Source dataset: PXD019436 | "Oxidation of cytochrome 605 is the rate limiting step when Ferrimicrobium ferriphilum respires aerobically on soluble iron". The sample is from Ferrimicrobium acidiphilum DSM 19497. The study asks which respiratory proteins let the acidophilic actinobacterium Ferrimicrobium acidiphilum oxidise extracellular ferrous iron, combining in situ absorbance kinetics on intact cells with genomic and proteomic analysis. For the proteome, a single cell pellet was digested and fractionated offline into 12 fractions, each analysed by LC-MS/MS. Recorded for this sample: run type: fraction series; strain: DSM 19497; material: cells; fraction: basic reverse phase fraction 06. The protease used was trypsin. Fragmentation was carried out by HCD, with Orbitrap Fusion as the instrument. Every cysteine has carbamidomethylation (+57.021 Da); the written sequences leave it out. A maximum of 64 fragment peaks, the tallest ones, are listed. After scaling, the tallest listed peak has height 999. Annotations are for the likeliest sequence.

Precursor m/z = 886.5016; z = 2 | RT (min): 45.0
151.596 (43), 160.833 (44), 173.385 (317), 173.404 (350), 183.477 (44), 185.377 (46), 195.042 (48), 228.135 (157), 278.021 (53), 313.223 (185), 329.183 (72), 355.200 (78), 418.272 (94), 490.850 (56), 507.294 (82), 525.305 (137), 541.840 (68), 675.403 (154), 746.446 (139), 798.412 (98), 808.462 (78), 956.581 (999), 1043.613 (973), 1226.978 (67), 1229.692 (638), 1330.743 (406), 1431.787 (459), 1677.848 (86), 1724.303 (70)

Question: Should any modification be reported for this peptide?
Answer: No, none to report.

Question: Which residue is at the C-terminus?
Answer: Lysine, i.e. K.

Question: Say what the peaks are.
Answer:
418.272: y4
675.403: y7 +SGL
746.446: y8 +A
956.581: y10 +PL
1043.613: y11 +S
1229.692: y12 +W
1330.743: y13 +T
1431.787: y14 +T
228.135: b3 +GIG
525.305: b6-18
798.412: b8-18
329.183: internal LASG

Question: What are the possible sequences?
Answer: GIGLTTWSPLASGLLTGK
Confidence in the match: 0.99

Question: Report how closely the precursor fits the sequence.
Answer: Taking 886.5013 as the calculated m/z, the error equals +0.4 ppm.

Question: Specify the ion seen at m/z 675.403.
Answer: The peak at m/z 675.403 is assigned to y7, which represents the last 7 residues (SGLLTGK), charge 1+.